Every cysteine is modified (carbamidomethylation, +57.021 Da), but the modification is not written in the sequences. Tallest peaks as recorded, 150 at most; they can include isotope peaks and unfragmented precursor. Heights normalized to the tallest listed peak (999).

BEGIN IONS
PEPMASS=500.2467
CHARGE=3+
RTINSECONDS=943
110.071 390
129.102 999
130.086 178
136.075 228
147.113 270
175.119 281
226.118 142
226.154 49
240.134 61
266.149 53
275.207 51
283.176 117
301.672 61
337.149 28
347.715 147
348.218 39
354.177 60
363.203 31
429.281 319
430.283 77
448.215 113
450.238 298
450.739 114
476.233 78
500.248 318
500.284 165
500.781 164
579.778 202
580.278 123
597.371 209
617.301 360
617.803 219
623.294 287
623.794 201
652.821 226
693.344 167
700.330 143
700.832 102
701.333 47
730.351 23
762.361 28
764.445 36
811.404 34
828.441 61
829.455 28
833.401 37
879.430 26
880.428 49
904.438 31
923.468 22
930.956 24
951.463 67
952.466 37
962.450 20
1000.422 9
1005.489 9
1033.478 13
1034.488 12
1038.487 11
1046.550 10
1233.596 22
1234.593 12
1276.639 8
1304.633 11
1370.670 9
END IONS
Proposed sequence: VGPSSGDAPEPSSRR
Assignment confidence: 0.99
Intensity explained: 43%
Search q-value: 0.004
From protein: Leucine zipper protein 1 (LUZP1, Q86V48)
Protein's organism: Homo sapiens
Observed mass: 1497.718 Da
Residues whose order the peaks leave open: S5-D7, A8-E10, P11-R14
Interpreted peaks: 129.102 a2 | 175.119 y1 | 226.154 a3 | 301.672 y5^2 | 448.215 y13^3 | 450.238 y8^2 | 450.739 y8^2 13C | 500.248 precursor^3 | 579.778 y11^2 | 580.278 y11^2 13C | 623.294 y12^2 | 623.794 y12^2 13C | 700.330 y14^2 | 700.832 y14^2 13C | 701.333 y14^2 13C2 | 811.404 y7-17

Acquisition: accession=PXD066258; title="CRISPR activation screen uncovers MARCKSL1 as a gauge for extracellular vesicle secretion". Taxonomy: Homo sapiens. Peptides were produced with trypsin as the protease. Spectra were acquired by HCD fragmentation.